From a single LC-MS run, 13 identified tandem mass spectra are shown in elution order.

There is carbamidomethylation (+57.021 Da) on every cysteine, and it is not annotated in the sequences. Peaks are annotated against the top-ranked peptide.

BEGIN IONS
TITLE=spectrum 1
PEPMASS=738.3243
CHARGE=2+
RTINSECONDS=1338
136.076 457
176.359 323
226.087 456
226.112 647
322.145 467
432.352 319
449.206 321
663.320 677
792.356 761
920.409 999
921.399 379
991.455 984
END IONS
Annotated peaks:
immonium Y 136.08
b3 322.15
y7 792.36
y8 920.41
y9 991.46
ID: YGTYAQEESGQSR
Probability: 90%

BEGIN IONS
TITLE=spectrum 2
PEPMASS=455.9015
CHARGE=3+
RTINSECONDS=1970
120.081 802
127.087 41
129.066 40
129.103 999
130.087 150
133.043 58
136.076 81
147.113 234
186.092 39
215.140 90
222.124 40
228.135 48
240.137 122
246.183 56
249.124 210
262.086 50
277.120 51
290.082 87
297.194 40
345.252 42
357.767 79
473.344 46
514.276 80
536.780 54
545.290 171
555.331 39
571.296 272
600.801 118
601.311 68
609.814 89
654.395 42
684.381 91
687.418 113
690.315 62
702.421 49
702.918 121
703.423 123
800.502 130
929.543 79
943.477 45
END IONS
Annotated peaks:
immonium F 120.08
y1-H2O 129.10
y1-NH3 130.09
immonium C(cam) 133.04
y1 147.11
y2 246.18
a2 249.12
internal EC-CO 262.09
b2 277.12
internal EC 290.08
y9-NH3 2+ 536.78
y9 2+ 545.29
y10-H2O 2+ 600.80
y10 2+ 609.81
y6 687.42
y7 800.50
y8 929.54
ID: FECEISRPTVK
Probability: 99%

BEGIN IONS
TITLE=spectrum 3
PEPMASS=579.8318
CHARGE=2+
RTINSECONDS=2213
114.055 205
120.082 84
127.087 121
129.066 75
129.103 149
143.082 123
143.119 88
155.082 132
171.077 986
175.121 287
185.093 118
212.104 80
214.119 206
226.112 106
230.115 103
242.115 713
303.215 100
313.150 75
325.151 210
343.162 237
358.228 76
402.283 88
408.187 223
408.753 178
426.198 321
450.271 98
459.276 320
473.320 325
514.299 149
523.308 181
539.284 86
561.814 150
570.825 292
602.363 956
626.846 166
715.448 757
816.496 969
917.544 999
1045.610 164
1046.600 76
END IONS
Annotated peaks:
b1 114.06
internal GA 129.07
a2 143.08
b2 171.08
y1 175.12
internal GAT-H2O 212.10
a3 214.12
internal GAT 230.12
b3 242.12
y2 303.22
b4-H2O 325.15
b4 343.16
y6 2+ 358.23
y3 402.28
y7 2+ 408.75
b5-H2O 426.20
y8-H2O 2+ 450.27
y8 2+ 459.28
y4 473.32
y10-H2O 2+ 514.30
y10 2+ 523.31
b6-H2O 539.28
parent-H2O 2+ 570.83
y5 602.36
y6 715.45
y7 816.50
y8 917.54
y10 1045.61
ID: [Acetyl]-AGATTIEAVKR
Probability: 99%

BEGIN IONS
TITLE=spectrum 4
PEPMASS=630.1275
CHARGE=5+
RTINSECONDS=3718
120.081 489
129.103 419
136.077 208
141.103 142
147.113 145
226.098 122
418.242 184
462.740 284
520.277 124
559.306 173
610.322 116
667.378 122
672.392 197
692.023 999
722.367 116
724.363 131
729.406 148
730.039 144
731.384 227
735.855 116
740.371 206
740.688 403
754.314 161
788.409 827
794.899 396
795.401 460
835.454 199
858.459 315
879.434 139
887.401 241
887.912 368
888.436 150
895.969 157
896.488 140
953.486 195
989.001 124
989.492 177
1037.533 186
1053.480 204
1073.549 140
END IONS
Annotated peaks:
immonium F 120.08
b5 559.31
b6 672.39
y19 3+ 692.02
b7 729.41
y20 3+ 730.04
y14 2+ 788.41
b8 858.46
y7 879.43
y16 2+ 895.97
y17 2+ 953.49
y18 2+ 989.00
y19 2+ 1037.53
b10 1073.55
ID: TGRIMLGETNPADSKPGTIRGDFCIQVGR
Probability: 85%
Not ruled out: anything else [15%]

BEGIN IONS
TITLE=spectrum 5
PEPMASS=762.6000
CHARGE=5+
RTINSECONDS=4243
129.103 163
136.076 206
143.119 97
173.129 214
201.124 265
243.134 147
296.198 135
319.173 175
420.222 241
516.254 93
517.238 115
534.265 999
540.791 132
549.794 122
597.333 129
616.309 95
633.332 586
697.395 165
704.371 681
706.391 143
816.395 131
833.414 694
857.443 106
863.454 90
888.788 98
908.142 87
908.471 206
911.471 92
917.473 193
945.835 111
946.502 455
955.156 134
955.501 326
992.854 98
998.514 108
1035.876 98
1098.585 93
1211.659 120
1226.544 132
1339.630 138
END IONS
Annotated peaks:
immonium Y 136.08
a2 173.13
b2 201.12
internal IE 243.13
b3-H2O 296.20
y3 319.17
y4 420.22
y5-H2O 516.25
y5-NH3 517.24
y5 534.27
b10-H2O 2+ 540.79
b10 2+ 549.79
b11-H2O 2+ 597.33
y6-NH3 616.31
y6 633.33
b13-H2O 2+ 697.40
y7 704.37
b13 2+ 706.39
y8-NH3 816.40
y8 833.41
b25 3+ 917.47
y9 946.50
b26 3+ 955.16
b27 3+ 992.85
b28 3+ 1035.88
b10 1098.59
b11 1211.66
ID: ISIETKPNQSIVTITDSKRDDSGTYIIEAVNTSGR
Probability: 90%

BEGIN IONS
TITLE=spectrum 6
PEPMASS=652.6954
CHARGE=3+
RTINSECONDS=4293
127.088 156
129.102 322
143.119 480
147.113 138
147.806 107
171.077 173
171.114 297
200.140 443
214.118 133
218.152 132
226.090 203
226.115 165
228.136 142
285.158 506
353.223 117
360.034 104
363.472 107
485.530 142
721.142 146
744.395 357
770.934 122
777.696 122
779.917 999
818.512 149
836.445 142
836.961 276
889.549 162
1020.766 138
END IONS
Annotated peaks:
y1-H2O 129.10
a2 143.12
y1 147.11
b2 171.11
y2-H2O 200.14
internal VN 214.12
y2 218.15
internal NI 228.14
b3 285.16
y14 2+ 744.40
y15 2+ 779.92
y7 818.51
y16 2+ 836.45
y8 889.55
ID: AVNIAGETSSHAFLLVQAK
Probability: 90%

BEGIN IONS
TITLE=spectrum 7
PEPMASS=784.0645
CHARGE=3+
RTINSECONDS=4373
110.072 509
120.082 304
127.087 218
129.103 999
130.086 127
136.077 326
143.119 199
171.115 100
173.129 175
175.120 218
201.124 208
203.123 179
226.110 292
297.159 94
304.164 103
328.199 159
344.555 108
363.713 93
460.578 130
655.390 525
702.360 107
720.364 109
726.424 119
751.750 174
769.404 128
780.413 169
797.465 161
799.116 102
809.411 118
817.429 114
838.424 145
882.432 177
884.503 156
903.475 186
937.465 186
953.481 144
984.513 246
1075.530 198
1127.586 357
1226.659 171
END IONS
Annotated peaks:
immonium F 120.08
a2 173.13
y1 175.12
b2 201.12
internal AAPG 297.16
y6 2+ 328.20
y7 2+ 363.71
y6 655.39
y7 726.42
y8 797.47
y9 884.50
y18 2+ 953.48
y20 2+ 1075.53
y11 1127.59
y12 1226.66
ID: VTDETTDSFKVGWSAAPGNVLR
Probability: 90%

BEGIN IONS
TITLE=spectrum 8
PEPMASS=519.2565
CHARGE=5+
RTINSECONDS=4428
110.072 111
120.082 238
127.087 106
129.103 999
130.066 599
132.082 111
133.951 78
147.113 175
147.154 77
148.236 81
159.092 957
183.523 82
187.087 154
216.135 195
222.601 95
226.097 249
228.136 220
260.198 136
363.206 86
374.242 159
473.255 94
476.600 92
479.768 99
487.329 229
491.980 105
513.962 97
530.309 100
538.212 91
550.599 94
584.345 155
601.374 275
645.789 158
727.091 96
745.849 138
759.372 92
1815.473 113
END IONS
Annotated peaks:
immonium H 110.07
immonium F 120.08
y1-H2O 129.10
y1 147.11
immonium W 159.09
b2 216.14
internal NL 228.14
y2 260.20
b3 363.21
y3 374.24
y4 487.33
y5-NH3 584.35
y5 601.37
b11 2+ 645.79
b13 2+ 745.85
ID: SKFTDDDKTDHLSWEWNLNIK
Probability: 90%

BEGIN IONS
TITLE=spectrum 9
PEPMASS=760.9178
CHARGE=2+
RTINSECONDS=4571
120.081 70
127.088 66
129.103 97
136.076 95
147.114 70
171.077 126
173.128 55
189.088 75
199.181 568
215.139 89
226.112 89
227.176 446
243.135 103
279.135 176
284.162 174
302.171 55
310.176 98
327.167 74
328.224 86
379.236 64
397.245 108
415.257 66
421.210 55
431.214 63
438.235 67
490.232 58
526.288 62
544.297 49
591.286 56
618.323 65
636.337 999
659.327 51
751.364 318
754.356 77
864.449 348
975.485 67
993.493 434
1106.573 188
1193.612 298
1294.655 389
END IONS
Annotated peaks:
y1-H2O 129.10
immonium Y 136.08
y1 147.11
internal TS-H2O 171.08
internal TS 189.09
a2 199.18
internal LT 215.14
b2 227.18
internal LE 243.14
internal LTS-H2O 284.16
internal LTS 302.17
y2 310.18
internal PTQ 327.17
b3 328.22
b4-H2O 397.25
b4 415.26
y3-NH3 421.21
internal TSLE 431.21
y3 438.24
internal PTQY 490.23
y5-H2O 618.32
y5 636.34
y6 751.36
y7 864.45
y8-H2O 975.49
y8 993.49
y9 1106.57
y10 1193.61
y11 1294.66
ID: LLTSLELDPTQYK
Probability: 99%

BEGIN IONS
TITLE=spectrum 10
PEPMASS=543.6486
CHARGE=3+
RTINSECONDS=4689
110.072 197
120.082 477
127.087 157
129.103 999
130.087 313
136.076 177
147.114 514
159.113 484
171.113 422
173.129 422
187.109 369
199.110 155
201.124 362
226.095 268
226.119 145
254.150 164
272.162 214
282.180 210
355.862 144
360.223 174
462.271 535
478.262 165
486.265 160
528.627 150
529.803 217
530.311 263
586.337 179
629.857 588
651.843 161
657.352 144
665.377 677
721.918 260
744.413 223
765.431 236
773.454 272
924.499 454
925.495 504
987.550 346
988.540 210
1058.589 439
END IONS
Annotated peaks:
y1-H2O 129.10
y1-NH3 130.09
y1 147.11
a2 159.11
internal AV 171.11
b2 187.11
y2-NH3 201.12
y3-NH3 272.16
b3-H2O 282.18
y4 360.22
y11 2+ 529.80
y12 2+ 586.34
y13 2+ 629.86
y14 2+ 665.38
y15 2+ 721.92
y16 2+ 765.43
y8 773.45
y10 987.55
y11 1058.59
ID: VSLASLADVDKAVAAAK
Probability: 99%

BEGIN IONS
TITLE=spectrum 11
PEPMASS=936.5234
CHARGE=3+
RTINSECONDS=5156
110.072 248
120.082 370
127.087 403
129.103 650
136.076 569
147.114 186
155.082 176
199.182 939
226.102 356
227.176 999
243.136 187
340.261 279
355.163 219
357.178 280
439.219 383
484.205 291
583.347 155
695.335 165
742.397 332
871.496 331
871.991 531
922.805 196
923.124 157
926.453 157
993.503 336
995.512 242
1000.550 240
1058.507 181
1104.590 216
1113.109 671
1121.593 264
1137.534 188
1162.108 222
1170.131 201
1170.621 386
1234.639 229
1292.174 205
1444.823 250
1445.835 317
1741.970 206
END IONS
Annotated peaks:
y1-H2O 129.10
immonium Y 136.08
y1 147.11
a2 199.18
b2 227.18
internal LE 243.14
b3 340.26
internal PEQ 355.16
internal LEN 357.18
y3 439.22
internal PEQE 484.21
b5 583.35
y16 2+ 871.50
y16 2+ isotope 871.99
y9 993.50
y10-NH3 1104.59
y20 2+ 1113.11
y10 1121.59
y21 2+ 1170.13
y22 2+ 1234.64
y13 1444.82
y13 isotope 1445.84
y16 1741.97
ID: IILENPEQEPLSPLLKGGNNVIYEK
Probability: 90%

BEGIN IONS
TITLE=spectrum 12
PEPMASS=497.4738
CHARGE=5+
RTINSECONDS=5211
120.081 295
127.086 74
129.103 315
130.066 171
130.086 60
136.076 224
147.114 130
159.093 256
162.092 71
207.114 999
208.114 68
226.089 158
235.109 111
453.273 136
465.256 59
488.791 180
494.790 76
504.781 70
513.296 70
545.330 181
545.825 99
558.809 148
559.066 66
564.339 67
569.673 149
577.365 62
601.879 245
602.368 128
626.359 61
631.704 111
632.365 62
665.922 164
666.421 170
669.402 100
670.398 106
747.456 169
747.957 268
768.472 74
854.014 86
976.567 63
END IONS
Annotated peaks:
immonium F 120.08
y1-H2O 129.10
y1-NH3 130.09
immonium Y 136.08
y1 147.11
immonium W 159.09
a2 207.11
b2 235.11
y8 2+ 453.27
y9 2+ 488.79
y5 513.30
y10 2+ 545.33
y15 3+ 569.67
y11 2+ 601.88
y16 3+ 631.70
y12 2+ 665.92
y12 2+ isotope 666.42
y6 669.40
y13 2+ 747.46
y13 2+ isotope 747.96
y7 768.47
y15 2+ 854.01
y9 976.57
ID: SFQNNWNVYKILAHVRPPTAK
Probability: 99%

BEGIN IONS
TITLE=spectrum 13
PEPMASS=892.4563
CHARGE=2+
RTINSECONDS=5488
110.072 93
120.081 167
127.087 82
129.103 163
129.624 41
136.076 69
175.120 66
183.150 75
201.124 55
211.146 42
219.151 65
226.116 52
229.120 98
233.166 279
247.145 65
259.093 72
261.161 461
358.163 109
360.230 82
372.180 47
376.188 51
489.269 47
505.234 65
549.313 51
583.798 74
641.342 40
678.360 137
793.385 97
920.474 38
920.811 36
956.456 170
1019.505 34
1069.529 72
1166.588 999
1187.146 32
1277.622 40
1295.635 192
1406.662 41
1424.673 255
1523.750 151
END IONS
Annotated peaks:
immonium F 120.08
immonium Y 136.08
y1 175.12
internal PI-CO 183.15
internal VE-CO 201.12
internal PI 211.15
internal FV-CO 219.15
internal VE 229.12
a2 233.17
internal FV 247.15
internal EE 259.09
b2 261.16
internal VEE 358.16
b3 360.23
internal FVE 376.19
b4 489.27
internal FVEE 505.23
y4 549.31
y9 2+ 583.80
y5 678.36
y6 793.39
y7 956.46
y8 1069.53
y9 1166.59
y10-H2O 1277.62
y10 1295.64
y11-H2O 1406.66
y11 1424.67
y12 1523.75
ID: IFVEEPIYDEFVQR
Probability: 99%

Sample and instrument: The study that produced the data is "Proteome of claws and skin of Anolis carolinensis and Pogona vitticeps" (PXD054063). The study's record names Anolis carolinensis and Pogona vitticeps. The study tests whether genes linked to claws (hair keratin homologs and epidermal differentiation complex genes EDYM1 and EDCCs) are expressed as proteins in lizard claws. Claws or claw-bearing toes and skin of the green anole and bearded dragon were compared by shotgun proteomics. Tissue lysed in urea/thiourea/CHAPSO/DTT at 70 °C, homogenized, reduced, alkylated, SP3 bead cleanup, trypsin/LysC digestion, SPE; nano-LC Ultimate 3000 with Orbitrap Exploris 480 and FAIMS. Sample conditions: material: back skin. Enzymatic digestion was performed using trypsin. Acquisition details: instrument Orbitrap Exploris 480, fragmentation HCD.